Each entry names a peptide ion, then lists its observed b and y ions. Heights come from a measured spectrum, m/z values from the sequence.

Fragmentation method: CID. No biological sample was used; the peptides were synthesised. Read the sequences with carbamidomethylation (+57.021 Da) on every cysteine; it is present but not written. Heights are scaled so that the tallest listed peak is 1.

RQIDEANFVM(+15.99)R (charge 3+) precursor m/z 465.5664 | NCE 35
175.119	0.070 = y1+
211.115	0.030 = y3++
257.143	0.020 = b4++
285.167	0.210 = b2+
322.154	0.630 = y2+
341.671	0.330 = y5++
357.182	0.270 = b6++
377.189	0.100 = y6++
398.251	0.100 = b3+
414.204	0.300 = b7++
421.223	0.850 = y3+
441.711	0.020 = y7++
487.738	1.000 = b8++
499.224	0.010 = y8++
513.278	0.080 = b4+
537.272	0.230 = b9++
568.291	0.410 = y4+
610.790	0.140 = b10++
642.321	0.320 = b5+
682.334	0.310 = y5+
713.358	0.230 = b6+
753.371	0.020 = y6+
827.401	0.170 = b7+
974.469	0.030 = b8+

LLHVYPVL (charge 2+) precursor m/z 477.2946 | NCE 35
231.170	0.020 = y2+
328.223	0.170 = y3+
362.213	0.230 = b6++
364.234	0.020 = b3+
411.747	0.940 = b7++
420.753	0.060 = y7++
463.303	0.060 = b4+
491.286	0.030 = y4+
626.366	0.210 = b5+
723.419	0.040 = b6+
822.487	1.000 = b7+

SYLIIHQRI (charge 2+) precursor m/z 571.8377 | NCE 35
251.103	0.350 = b2+
277.164	0.140 = y4++
288.203	0.070 = y2+
333.706	0.090 = y5++
364.187	0.640 = b3+
390.248	0.190 = y6++
416.262	0.350 = y3+
446.790	0.540 = y7++
477.271	0.310 = b4+
506.290	0.330 = b8++
528.322	0.080 = y8++
553.320	1.000 = y4+
590.355	0.070 = b5+
666.405	0.890 = y5+
727.414	0.170 = b6+
779.489	0.420 = y6+
855.472	0.050 = b7+
892.573	0.140 = y7+

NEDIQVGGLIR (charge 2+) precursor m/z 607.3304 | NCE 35
175.119	0.040 = y1+
244.093	0.270 = b2+
288.203	0.180 = y2+
359.120	0.370 = b3+
401.287	0.060 = y3+
428.274	0.030 = y8++
458.309	0.200 = y4+
472.204	0.410 = b4+
485.788	0.010 = y9++
515.330	1.000 = y5+
550.309	0.030 = y10++
600.262	0.110 = b5+
614.398	0.500 = y6+
699.331	0.560 = b6+
742.457	0.890 = y7+
756.352	0.090 = b7+
813.374	0.030 = b8+
855.541	0.330 = y8+
926.458	0.150 = b9+
970.568	0.620 = y9+
1039.542	0.160 = b10+

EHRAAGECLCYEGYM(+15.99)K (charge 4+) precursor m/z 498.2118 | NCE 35
147.113	0.020 = y1+
257.620	0.020 = y4++
294.148	0.040 = y2+
304.464	0.010 = b8+++
322.141	0.040 = y5++
342.159	0.140 = b9+++
376.178	0.020 = b7++
395.503	0.460 = b10+++
403.673	0.220 = y6++
423.210	0.020 = b3+
449.857	0.220 = b11+++
456.193	0.280 = b8++
457.212	0.050 = y3+
483.688	0.160 = y7++
492.871	0.040 = b12+++
511.878	0.050 = b13+++
512.735	0.470 = b9++
514.233	0.580 = y4+
540.230	0.020 = y8++
565.284	0.010 = b5+
566.233	0.030 = b14+++
592.750	1.000 = b10++
615.245	0.150 = b15+++
620.246	0.010 = y9++
643.276	0.300 = y5+
674.282	0.300 = b11++
738.803	0.020 = b12++
767.314	0.030 = b13++
806.339	0.370 = y6+
848.846	0.020 = b14++
966.370	0.060 = y7+

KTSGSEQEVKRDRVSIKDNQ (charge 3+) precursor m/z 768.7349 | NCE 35
261.119	0.040 = y2+
480.267	0.050 = y8++
504.241	0.030 = y4+
537.781	0.020 = y9++
590.278	0.020 = b6+
615.826	0.050 = b11++
617.325	0.020 = y5+
673.339	0.100 = b12++
679.879	0.020 = y11++
704.357	0.050 = y6+
729.413	0.140 = y12++
751.390	0.330 = b13++
800.924	0.010 = b14++
803.426	0.020 = y7+
847.379	0.020 = b8+
857.963	0.070 = y14++
900.982	0.050 = b16++
922.485	0.030 = y15++
946.448	0.010 = b9+
959.527	0.120 = y8+
965.029	0.140 = b17++
966.001	0.070 = y16++
994.511	0.120 = y17++
1022.543	0.520 = b18++
1038.027	0.680 = y18++
1074.554	0.020 = y9+
1079.564	0.530 = b19++
1088.551	1.000 = y19++
1345.671	0.020 = b12+

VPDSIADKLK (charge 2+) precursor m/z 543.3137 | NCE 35
197.128	0.020 = b2+
260.197	0.020 = y2+
312.155	0.030 = b3+
388.292	0.080 = y3+
399.187	0.020 = b4+
445.253	0.070 = y8++
493.779	1.000 = y9++
503.319	0.030 = y4+
512.271	0.030 = b5+
574.356	0.100 = y5+
687.440	0.040 = y6+
698.336	0.070 = b7+
774.472	0.090 = y7+
826.430	0.030 = b8+
889.499	0.130 = y8+
939.515	0.060 = b9+
986.552	0.040 = y9+

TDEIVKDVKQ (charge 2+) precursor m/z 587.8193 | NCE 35
217.082	0.170 = b2+
275.171	0.110 = y2+
343.690	0.030 = b6++
346.124	0.370 = b3+
358.719	0.080 = y6++
374.240	0.470 = y3+
401.203	0.050 = b7++
415.261	0.100 = y7++
450.737	0.030 = b8++
459.209	0.320 = b4+
479.782	0.920 = y8++
489.267	0.170 = y4+
514.785	0.150 = b9++
537.295	0.130 = y9++
558.277	0.270 = b5+
617.362	0.440 = y5+
686.372	0.100 = b6+
716.430	0.740 = y6+
801.399	1.000 = b7+
829.514	0.360 = y7+
900.467	0.610 = b8+
958.557	0.070 = y8+
1028.562	0.580 = b9+

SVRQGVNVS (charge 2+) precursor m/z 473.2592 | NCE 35
187.108	0.020 = b2+
205.118	0.030 = y2+
319.161	0.030 = y3+
343.209	0.060 = b3+
371.204	0.080 = b7++
420.738	1.000 = b8++
429.743	0.040 = y8++
603.310	0.020 = y6+
627.357	0.110 = b6+
741.400	0.100 = b7+
759.411	0.050 = y7+
840.469	0.010 = b8+

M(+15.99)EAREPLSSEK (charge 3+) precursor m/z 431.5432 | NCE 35
277.085	0.050 = b2+
317.137	0.150 = b5++
330.682	0.150 = y6++
363.187	0.100 = y3+
365.663	0.100 = b6++
395.203	0.200 = y7++
422.205	0.100 = b7++
450.219	0.600 = y4+
473.254	0.100 = y8++
508.772	1.000 = y9++
563.304	0.100 = y5+
573.293	0.300 = y10++
633.266	0.100 = b5+
660.356	0.150 = y6+

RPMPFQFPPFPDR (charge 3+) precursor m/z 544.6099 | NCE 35
254.161	0.020 = b2+
316.164	0.020 = y5++
364.690	1.000 = y6++
379.194	0.070 = b6++
385.202	0.020 = b3+
387.199	0.030 = y3+
438.224	0.150 = y7++
452.729	0.320 = b7++
501.255	0.370 = b8++
534.267	0.010 = y4+
623.315	0.050 = b10++
624.314	0.040 = y10++
629.323	0.020 = b5+
631.320	0.250 = y5+
689.834	0.020 = y11++
728.373	0.310 = y6+
729.355	0.090 = b12++
757.381	0.090 = b6+
875.441	0.040 = y7+
904.450	0.210 = b7+

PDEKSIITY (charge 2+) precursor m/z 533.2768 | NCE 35
182.081	0.310 = y1+
213.087	0.080 = b2+
283.129	0.710 = y2+
342.130	0.080 = b3+
392.216	0.020 = b7++
396.213	0.070 = y3+
442.740	0.480 = b8++
470.225	0.130 = b4+
509.297	0.030 = y4+
557.257	0.020 = b5+
596.329	0.020 = y5+
670.341	0.150 = b6+
724.424	0.050 = y6+
783.425	1.000 = b7+
853.467	0.170 = y7+
884.472	0.460 = b8+
968.494	0.080 = y8+

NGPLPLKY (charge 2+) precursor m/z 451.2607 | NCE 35
172.072	0.100 = b2+
182.081	0.410 = y1+
269.124	0.060 = b3+
310.176	0.310 = y2+
360.724	0.080 = b7++
365.729	0.600 = y6++
382.208	0.250 = b4+
394.239	0.200 = y7++
423.260	0.120 = y3+
520.313	1.000 = y4+
592.345	0.240 = b6+
633.397	0.040 = y5+
720.440	0.580 = b7+
730.450	0.270 = y6+
787.471	0.030 = y7+